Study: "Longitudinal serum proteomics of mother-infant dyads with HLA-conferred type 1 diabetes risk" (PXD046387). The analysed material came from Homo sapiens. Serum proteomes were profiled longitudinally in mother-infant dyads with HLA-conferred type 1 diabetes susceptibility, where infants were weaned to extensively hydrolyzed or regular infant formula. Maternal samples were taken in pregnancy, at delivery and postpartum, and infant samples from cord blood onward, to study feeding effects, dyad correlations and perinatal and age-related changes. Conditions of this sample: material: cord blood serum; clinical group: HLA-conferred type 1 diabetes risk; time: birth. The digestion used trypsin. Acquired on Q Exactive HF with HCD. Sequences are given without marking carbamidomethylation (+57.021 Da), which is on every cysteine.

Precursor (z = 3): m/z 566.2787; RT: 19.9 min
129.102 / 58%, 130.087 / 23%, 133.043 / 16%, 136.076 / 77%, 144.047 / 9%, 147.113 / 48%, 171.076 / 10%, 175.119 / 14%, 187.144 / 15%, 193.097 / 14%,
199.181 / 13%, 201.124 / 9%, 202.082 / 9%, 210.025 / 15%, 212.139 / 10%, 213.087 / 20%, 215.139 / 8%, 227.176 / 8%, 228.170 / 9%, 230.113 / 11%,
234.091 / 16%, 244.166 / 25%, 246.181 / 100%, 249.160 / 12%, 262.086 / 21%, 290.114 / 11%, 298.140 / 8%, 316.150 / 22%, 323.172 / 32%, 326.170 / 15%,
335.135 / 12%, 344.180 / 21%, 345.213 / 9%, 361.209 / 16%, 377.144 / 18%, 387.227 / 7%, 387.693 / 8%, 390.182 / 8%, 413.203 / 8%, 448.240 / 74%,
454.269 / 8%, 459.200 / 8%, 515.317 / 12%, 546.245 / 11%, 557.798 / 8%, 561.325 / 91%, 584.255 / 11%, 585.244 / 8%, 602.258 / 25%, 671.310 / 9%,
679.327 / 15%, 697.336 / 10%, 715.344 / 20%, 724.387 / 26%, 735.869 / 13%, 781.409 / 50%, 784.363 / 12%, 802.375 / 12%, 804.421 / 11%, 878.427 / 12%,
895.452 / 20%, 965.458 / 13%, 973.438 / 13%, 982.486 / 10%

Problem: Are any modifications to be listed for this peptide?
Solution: Modifications to report: none.

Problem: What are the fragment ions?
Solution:
y1: 147.113
y2: 246.181
y3: 361.209
y4: 448.240
y5: 561.325
y6: 724.387
y7: 781.409
y8: 895.452
y9: 982.486
b2: 262.086
b3: 390.182
b5: 602.258
b6: 715.344
b7: 802.375
b9: 973.438
y1-H2O: 129.102
y1-NH3: 130.087
y2-H2O: 228.170
y3-NH3: 344.180
y8-NH3: 878.427
y9-NH3: 965.458
b5-H2O: 584.255
b6-H2O: 697.336
b7-H2O: 784.363
a1: 133.043
a2: 234.091
internal LS: 201.124
internal SN: 202.082
internal PD: 213.087
internal DLS-H2O: 298.140
internal DLS: 316.150
internal PDL: 326.170
internal NGY: 335.135
internal PDLS: 413.203
internal KPDL: 454.269
immonium Y: 136.076

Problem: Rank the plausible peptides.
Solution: CTKPDLSNGYISDVK (high, 99%)

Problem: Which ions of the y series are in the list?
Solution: y1, y2, y3, y4, y5, y6, y7, y8 and y9.

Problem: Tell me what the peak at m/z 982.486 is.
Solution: m/z 982.486 is labelled y9, which refers to the last 9 residues (SNGYISDVK), charge 1+.